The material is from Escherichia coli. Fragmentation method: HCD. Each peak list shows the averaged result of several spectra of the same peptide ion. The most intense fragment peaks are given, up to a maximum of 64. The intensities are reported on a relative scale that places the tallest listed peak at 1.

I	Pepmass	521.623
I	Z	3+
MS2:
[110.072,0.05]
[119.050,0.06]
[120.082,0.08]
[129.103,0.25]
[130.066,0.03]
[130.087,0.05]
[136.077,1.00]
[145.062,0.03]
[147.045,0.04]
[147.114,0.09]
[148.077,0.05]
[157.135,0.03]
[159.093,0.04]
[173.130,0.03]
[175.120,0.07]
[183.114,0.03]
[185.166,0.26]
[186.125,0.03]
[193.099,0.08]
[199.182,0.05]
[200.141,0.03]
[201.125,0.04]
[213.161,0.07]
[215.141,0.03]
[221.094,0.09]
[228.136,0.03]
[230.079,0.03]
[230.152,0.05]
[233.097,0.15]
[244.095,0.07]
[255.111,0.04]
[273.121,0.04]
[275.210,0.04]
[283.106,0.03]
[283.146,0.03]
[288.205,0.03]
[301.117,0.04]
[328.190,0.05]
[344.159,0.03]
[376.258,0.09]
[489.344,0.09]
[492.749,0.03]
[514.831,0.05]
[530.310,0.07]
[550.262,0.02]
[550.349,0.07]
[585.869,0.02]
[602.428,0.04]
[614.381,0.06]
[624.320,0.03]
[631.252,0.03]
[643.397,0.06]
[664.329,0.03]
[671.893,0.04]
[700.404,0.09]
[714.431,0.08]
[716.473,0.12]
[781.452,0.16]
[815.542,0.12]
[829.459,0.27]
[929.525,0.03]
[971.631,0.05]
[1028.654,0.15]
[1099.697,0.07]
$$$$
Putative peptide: YGN(deam)GAAGGVVNIITKK
Conf.: 99%
PTMs: deamidation on N3
Formula: C69H115N19O22
Calculated mass: 1561.8464 Da
Bond coverage: 14 of 15
From protein: Ferrienterobactin receptor (fepA, P05825)
Residues: 155-170
Taxon: Escherichia coli
Fragment ions:
y1-H2O: 129.103
y1-NH3: 130.087
Y immonium: 136.077
y1: 147.114
a2: 193.099
NI-CO internal: 200.141
IT internal: 215.141
b2: 221.094
NI internal: 228.136
GN(deam)G internal: 230.079
TK internal: 230.152
N(deam)GA internal: 244.095
y2: 275.210
GN(deam)GA internal: 301.117
y3: 376.258
y4: 489.344
y10(2+): 514.831
y11(2+): 550.349
y12(2+): 585.869
y5: 602.428
y13(2+): 614.381
b8-H2O: 631.252
y14(2+): 671.893
y15(2+): 700.404
y6: 716.473
y7: 815.542
y9: 971.631
y10: 1028.654
y11: 1099.697